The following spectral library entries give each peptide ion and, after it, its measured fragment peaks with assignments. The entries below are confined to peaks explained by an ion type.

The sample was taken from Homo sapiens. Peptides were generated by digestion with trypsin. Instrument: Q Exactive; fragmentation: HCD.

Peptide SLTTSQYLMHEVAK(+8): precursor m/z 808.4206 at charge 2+
(173.129 100) = a2, (201.124 68) = b2, (722.375 61) = y6, (998.510 58) = y8, (155.128 44) = y1, (226.165 40) = y2, (1213.596 40) = y10, (835.456 38) = y7, (708.359 36) = y12^2, (110.072 36) = imm(H),
(185.093 30) = TT-18 internal, (302.174 29) = b3, (591.337 27) = y5, (203.105 23) = TT internal, (137.118 22) = y1-18, (799.412 22) = precursor-18^2, (325.235 22) = y3, (136.076 21) = imm(Y), (284.164 21) = b3-18, (385.210 18) = b4-18
Chance of being right: 99%

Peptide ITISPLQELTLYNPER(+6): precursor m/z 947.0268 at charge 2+
(1478.799 100) = y12, (898.474 55) = y7, (1140.601 52) = y9, (1011.561 44) = y8, (215.140 44) = b2, (1268.662 39) = y10, (310.213 37) = b3-18, (684.342 37) = y5, (1565.829 36) = y13, (407.235 35) = y3,
(521.279 29) = y4, (739.901 28) = y12^2, (797.427 28) = y6, (197.129 24) = b2-18, (187.145 24) = a2, (339.203 23) = PLQ internal, (201.124 18) = IS internal, (183.150 18) = PL-28 internal, (181.139 16) = y1, (302.172 16) = TIS internal,
(415.256 16) = b4, (468.245 14) = PLQE internal, (211.145 14) = PL internal, (1381.743 14) = y11, (397.247 10) = b4-18, (581.331 10) = PLQEL internal, (783.422 10) = y13^2, (284.161 9) = TIS-18 internal, (1678.910 9) = y14, (1251.633 8) = y10-17,
(298.177 8) = ISP internal, (472.241 7) = QELT internal, (426.238 7) = SPLQ internal, (185.092 7) = SP internal, (731.392 6) = y12-17^2, (864.486 6) = b8-18, (390.208 6) = y3-17, (371.192 6) = LQE internal, (101.072 6) = imm(Q), (341.147 6) = NPE internal,
(504.253 6) = y4-17, (625.828 6) = y10-18^2, (682.380 6) = PLQELT internal, (328.223 5) = b3, (157.098 5) = SP-28 internal, (882.493 4) = b8
Chance of being right: 99%